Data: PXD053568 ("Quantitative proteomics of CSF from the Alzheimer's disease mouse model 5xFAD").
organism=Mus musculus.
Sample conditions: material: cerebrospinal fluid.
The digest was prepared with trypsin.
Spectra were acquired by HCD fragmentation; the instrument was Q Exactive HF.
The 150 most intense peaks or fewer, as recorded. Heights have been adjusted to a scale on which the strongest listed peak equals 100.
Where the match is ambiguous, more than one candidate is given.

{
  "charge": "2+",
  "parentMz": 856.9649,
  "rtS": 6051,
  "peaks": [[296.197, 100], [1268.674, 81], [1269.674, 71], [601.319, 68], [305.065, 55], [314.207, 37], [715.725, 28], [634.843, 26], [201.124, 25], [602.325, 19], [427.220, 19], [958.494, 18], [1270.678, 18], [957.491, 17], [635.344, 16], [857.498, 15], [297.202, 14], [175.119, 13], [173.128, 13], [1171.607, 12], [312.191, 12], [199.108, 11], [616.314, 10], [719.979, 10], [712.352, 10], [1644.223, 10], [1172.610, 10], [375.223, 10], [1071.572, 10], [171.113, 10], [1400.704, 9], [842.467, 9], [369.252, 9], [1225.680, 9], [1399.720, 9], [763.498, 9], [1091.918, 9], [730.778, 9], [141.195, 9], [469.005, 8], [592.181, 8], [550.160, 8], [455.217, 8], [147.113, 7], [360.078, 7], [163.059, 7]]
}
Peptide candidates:
1. ISIMPTIDLQPEVEK	99%
Formula: C76H129N17O25S
Theoretical neutral mass: 1711.9066 Da
Error: +5.0 ppm
Matched intensity: 72%
Bond coverage: 9 of 14
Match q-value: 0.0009
Source protein: Expressed sequence AI182371 (AI182371, A2AS37)
Location: 236-250
Protein's organism: Mus musculus
Stretches of unproven order: I1-S2, T6-I7, L9-Q10, P11-E12, V13-E14
What each peak is: 147.113 y1; 375.223 y3; 601.319 y5; 842.467 y7; 957.491 y8; 1171.607 y10; 1268.674 y11; 634.843 y11^2+; 1399.720 y12; 201.124 b2; 314.207 b3; 712.352 y6-NH3; 296.197 b3-H2O; 173.128 a2; 171.113 internal-PT-CO; 199.108 internal-PT; 312.191 internal-PTI; 427.220 internal-PTID; 455.217 internal-PEVE; 297.202 b3-H2O isotope; 602.325 y5 isotope; 635.344 y11^2+ isotope; 958.494 y8 isotope; 1172.610 y10 isotope; 1269.674 y11 isotope; 1270.678 y11 2nd isotope